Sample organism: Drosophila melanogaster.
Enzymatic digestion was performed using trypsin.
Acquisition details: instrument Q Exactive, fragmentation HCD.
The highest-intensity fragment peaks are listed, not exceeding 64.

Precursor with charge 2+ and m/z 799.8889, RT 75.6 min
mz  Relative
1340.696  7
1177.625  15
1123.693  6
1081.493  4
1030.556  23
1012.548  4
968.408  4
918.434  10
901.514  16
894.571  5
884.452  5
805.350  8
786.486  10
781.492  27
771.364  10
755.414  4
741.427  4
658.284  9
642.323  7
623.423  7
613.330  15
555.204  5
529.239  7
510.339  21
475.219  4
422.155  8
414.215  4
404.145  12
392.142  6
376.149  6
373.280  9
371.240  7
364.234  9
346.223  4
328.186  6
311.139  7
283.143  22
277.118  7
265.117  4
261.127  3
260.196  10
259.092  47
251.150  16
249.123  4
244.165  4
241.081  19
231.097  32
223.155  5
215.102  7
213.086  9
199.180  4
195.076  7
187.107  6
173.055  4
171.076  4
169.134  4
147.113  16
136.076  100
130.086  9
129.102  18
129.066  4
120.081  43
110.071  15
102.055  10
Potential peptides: {"EEYFEDYLHLLK": "near certain, 99%"}
Modified residues: none
Formula: C76H107N15O23
Calculated mass: 1597.7664 Da
Precursor error: -2.0 ppm
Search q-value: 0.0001
Organism: Drosophila melanogaster
Order taken from the database: none
Interpreted peaks: y1 at 147.113, y2 at 260.196, y3 at 373.280, y4 at 510.339, y5 at 623.423, y6 at 786.486, y7 at 901.514, y8 at 1030.556, y9 at 1177.625, y10 at 1340.696, b2 at 259.092, b3 at 422.155, y1-18 at 129.102, y1-17 at 130.086, y8-18 at 1012.548, b2-18 at 241.081, b3-18 at 404.145, a1 at 102.055, a2 at 231.097, LH-28 internal at 223.155, FE-28 internal at 249.123, LH internal at 251.150, FE internal at 277.118, YF-28 internal at 283.143, YF internal at 311.139, LHL internal at 364.234, FED internal at 392.142, YLH internal at 414.215, DYLH internal at 529.239, YFED internal at 555.204, Imm-H at 110.071, Imm-F at 120.081, Imm-Y at 136.076